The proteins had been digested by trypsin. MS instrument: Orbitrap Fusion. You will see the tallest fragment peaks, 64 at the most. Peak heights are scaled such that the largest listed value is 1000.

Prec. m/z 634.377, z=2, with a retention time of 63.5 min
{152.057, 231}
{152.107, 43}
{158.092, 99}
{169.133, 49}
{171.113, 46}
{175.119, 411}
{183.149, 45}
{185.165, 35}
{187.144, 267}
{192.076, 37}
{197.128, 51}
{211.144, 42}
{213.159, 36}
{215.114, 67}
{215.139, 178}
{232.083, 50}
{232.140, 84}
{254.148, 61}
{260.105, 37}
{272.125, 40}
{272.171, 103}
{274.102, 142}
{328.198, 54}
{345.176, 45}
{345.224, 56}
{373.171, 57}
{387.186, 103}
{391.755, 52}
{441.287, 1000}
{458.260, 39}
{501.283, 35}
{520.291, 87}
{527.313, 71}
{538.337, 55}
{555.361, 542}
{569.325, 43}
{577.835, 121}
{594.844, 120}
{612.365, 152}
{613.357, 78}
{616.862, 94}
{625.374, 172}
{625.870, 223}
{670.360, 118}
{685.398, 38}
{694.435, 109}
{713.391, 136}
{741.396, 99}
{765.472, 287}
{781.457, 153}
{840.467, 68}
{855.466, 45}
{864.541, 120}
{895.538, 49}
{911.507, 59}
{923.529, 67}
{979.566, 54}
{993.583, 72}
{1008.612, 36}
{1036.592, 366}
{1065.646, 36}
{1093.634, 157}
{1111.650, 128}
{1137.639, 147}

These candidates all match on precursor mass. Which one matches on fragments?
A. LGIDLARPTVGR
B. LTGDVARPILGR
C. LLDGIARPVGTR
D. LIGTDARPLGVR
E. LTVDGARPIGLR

B, peptide LTGDVARPILGR.

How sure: very strong
Peak annotations:
  158.092 y1-NH3
  171.113 int. VA
  175.119 y1
  183.149 int. PI-CO
  187.144 a2
  197.128 b2-H2O
  211.144 int. PI
  215.114 y2-NH3
  215.139 b2
  232.140 y2
  254.148 b3-H2O
  272.125 int. GDV
  274.102 int. TGD
  328.198 y3-NH3
  345.224 y3
  373.171 int. TGDV
  387.186 b4
  391.755 y7++
  441.287 y8++
  527.313 y10++
  538.337 y5-NH3
  555.361 y5
  569.325 y11-NH3++
  577.835 y11++
  625.374 parent-H2O++
  625.870 parent-NH3++
  685.398 a7
  694.435 y6-NH3
  713.391 b7
  765.472 y7-NH3
  864.541 y8-NH3
  895.538 a9
  923.529 b9
  979.566 y9-NH3
  1036.592 y10-NH3
  1065.646 a11
  1093.634 b11
  1137.639 y11-NH3